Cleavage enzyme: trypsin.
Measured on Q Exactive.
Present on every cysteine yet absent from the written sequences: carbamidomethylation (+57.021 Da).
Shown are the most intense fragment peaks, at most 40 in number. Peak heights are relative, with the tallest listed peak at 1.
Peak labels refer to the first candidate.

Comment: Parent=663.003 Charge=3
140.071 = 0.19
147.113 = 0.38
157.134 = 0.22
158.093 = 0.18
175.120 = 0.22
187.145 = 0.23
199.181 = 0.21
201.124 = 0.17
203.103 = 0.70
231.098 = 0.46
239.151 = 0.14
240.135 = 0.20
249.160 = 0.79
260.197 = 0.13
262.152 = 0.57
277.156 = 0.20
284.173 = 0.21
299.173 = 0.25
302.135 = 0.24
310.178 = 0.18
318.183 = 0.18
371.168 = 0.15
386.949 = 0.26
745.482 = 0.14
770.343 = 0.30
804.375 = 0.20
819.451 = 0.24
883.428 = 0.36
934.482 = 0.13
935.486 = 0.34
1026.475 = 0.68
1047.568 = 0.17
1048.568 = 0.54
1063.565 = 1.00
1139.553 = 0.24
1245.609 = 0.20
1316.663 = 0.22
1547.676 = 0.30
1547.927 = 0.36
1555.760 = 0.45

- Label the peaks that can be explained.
  - a2, 203.103
- b2, 231.098
- y13-NH3, 1555.760
- y1, 147.113
- y7, 883.428
- y6, 770.343
- b3, 302.135
- y11, 1316.663
- y2, 310.178

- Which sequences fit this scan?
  {"TEALQQAAYKIAEEMYK": "very strong, 99%"}

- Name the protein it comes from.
  Chaperone protein DnaK (dnaK, A0A0B7GVT9, Treponema phagedenis), residues 582 to 598 (not unique: other genes encoding it, 2).